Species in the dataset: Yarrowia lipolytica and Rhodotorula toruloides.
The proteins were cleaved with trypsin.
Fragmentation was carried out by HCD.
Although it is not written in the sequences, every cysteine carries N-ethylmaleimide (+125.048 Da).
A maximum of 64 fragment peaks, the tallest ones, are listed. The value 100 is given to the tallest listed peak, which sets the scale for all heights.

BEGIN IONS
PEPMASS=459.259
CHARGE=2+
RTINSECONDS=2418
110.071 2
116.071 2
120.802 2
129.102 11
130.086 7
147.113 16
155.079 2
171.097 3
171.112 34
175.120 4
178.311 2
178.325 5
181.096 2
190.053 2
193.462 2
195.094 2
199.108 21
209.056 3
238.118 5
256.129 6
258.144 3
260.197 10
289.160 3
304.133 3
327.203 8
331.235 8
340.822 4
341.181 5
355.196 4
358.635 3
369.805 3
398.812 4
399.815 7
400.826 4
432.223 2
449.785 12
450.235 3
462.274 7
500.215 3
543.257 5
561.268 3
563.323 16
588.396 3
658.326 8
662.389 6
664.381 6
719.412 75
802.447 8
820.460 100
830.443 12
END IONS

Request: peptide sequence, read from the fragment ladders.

Precursor (2+) at m/z 459.259: neutral mass 916.503 Da.

Beginning at water plus a proton (19.018), read the y ions from the C-terminus:
y1 147.113: +128.095 = K
y2 260.197: +113.084 = L/I
y3 331.235: +71.038 = A
y4 462.274: +131.039 = M
y5 563.323: +101.049 = T
y6 662.389: +99.066 = V
y7 719.412: +57.023 = G
y8 820.460: +101.048 = T
The last y ion falls 97.05 short of MH+, which corresponds to P

b ions, from the N-terminus, starting at a proton (1.007):
b2 199.108: +198.101 = a gap, perhaps P + T
b3 256.129: +57.021 = G
b4 355.196: +99.067 = V
b 658.326: +303.130 = a gap, perhaps M(+15.99) + R
Between the last b ion and the whole peptide (MH+ - H2O): 241.17 = a gap, perhaps K + L/I

Answer: the peptide is PTGVTMALK, with calculated mass 916.505 Da. Caveat: nothing in these steps tells L from I.

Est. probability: 0.99
Annotated peaks: y1-H2O 129.102; y1-NH3 130.086; y1 147.113; a2 171.112; b2-H2O 181.096; b2 199.108; b3-H2O 238.118; b3 256.129; TGV internal 258.144; y2 260.197; TMA internal 304.133; a4 327.203; y3 331.235; b4 355.196; y4 462.274; y5 563.323; b7 658.326; y6 662.389; y7 719.412; y8-H2O 802.447; y8 820.460